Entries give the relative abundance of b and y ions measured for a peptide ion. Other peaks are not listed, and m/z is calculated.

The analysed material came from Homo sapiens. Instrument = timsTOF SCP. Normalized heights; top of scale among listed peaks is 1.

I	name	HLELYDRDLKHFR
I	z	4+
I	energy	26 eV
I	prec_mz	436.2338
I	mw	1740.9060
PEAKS
230.127 = 0.645 [y3++]
247.142 = 0.177 [b4++]
251.150 = 0.468 [b2]
294.174 = 0.791 [y4++]
322.187 = 0.484 [y2]
408.230 = 0.484 [y6++]
459.246 = 0.791 [y3]
486.280 = 0.185 [y7++]
521.751 = 0.516 [b8++]
543.794 = 0.702 [y8++]
578.293 = 1.000 [b9++]
587.341 = 0.411 [y4]
625.325 = 0.524 [y9++]
656.340 = 0.073 [b5]
681.867 = 0.314 [y10++]
700.425 = 0.290 [y5]
746.389 = 0.839 [y11++]
771.367 = 0.145 [b6]
815.452 = 0.153 [y6]
END

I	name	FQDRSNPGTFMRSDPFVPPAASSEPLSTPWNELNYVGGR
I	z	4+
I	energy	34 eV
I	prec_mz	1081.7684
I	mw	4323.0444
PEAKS
232.140 = 0.340 [y2]
289.162 = 1.000 [y3]
388.230 = 0.373 [y4]
511.257 = 0.359 [y9++]
551.294 = 0.542 [y5]
575.767 = 0.379 [b10++]
641.288 = 0.451 [b11++]
652.823 = 0.654 [y11++]
665.337 = 0.425 [y6]
703.347 = 0.608 [y12++]
719.338 = 0.392 [b12++]
746.863 = 0.327 [y13++]
748.337 = 0.150 [b6]
778.421 = 0.314 [y7]
820.368 = 0.431 [b14++]
851.931 = 0.974 [y15++]
907.463 = 0.150 [y8]
942.428 = 0.693 [b16++]
991.963 = 0.444 [b17++]
1003.459 = 0.209 [b9]
1003.484 = 0.327 [y18++]
1021.506 = 0.320 [y9]
1074.521 = 0.542 [y20++]
1124.534 = 0.353 [b20++]
1160.052 = 0.281 [b21++]
1171.574 = 0.248 [y22++]
1304.638 = 0.163 [y11]
1492.718 = 0.150 [y13]
END

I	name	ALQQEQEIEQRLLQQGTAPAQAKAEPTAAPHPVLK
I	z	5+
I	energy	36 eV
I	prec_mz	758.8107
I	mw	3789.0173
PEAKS
260.197 = 0.239 [y2]
297.192 = 0.604 [y5++]
313.187 = 0.075 [b3]
345.719 = 0.791 [y6++]
416.756 = 0.664 [y8++]
441.246 = 0.396 [b4]
456.318 = 1.000 [y4]
570.288 = 0.172 [b5]
593.377 = 0.381 [y5]
677.341 = 0.284 [b11++]
679.893 = 0.440 [y13++]
690.430 = 0.313 [y6]
698.347 = 0.157 [b6]
715.412 = 0.515 [y14++]
733.884 = 0.463 [b12++]
761.467 = 0.187 [y7]
863.486 = 0.164 [y17++]
918.484 = 0.157 [b15++]
978.039 = 0.254 [y20++]
1030.604 = 0.172 [y10]
1042.068 = 0.709 [y21++]
1081.564 = 0.351 [b19++]
1159.647 = 0.082 [y11]
1358.779 = 0.142 [y13]
END

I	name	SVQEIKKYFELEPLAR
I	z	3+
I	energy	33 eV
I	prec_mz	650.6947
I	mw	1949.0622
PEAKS
246.156 = 0.217 [y2]
315.166 = 0.126 [b3]
343.198 = 0.155 [b6++]
349.713 = 0.208 [y6++]
359.240 = 0.147 [y3]
414.235 = 0.106 [y7++]
444.209 = 0.246 [b4]
456.293 = 1.000 [y4]
488.777 = 0.205 [b8++]
557.293 = 0.067 [b5]
562.311 = 0.126 [b9++]
585.336 = 0.182 [y5]
626.832 = 0.144 [b10++]
633.348 = 0.135 [y10++]
683.374 = 0.199 [b11++]
697.396 = 0.094 [y11++]
698.420 = 0.229 [y6]
747.896 = 0.059 [b12++]
753.938 = 0.276 [y12++]
796.422 = 0.100 [b13++]
813.483 = 0.073 [b7]
818.459 = 0.381 [y13++]
827.462 = 0.185 [y7]
882.488 = 0.185 [y14++]
888.483 = 0.197 [b15++]
974.531 = 0.188 [y8]
976.546 = 0.129 [b8]
1137.594 = 0.076 [y9]
1265.689 = 0.103 [y10]
END

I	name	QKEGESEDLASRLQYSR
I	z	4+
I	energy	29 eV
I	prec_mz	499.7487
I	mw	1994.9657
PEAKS
386.203 = 0.240 [b3]
411.733 = 0.389 [y6++]
425.214 = 0.798 [y3]
455.249 = 1.000 [y7++]
490.767 = 0.409 [y8++]
544.249 = 0.106 [b10++]
547.309 = 0.336 [y9++]
553.273 = 0.615 [y4]
572.267 = 0.139 [b5]
604.823 = 0.688 [y10++]
666.357 = 0.289 [y5]
712.860 = 0.351 [y12++]
722.357 = 0.289 [b13++]
903.369 = 0.149 [b8]
END

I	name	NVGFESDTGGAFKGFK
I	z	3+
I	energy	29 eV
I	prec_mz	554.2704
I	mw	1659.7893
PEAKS
271.140 = 0.571 [b3]
294.181 = 0.231 [y2]
351.203 = 0.769 [y3]
479.298 = 1.000 [y4]
557.780 = 0.583 [y11++]
622.301 = 0.352 [y12++]
626.366 = 0.670 [y5]
695.836 = 0.802 [y13++]
697.403 = 0.747 [y6]
724.346 = 0.099 [y14++]
754.425 = 0.396 [y7]
811.446 = 0.681 [y8]
912.494 = 0.231 [y9]
1027.521 = 0.835 [y10]
1114.553 = 0.461 [y11]
END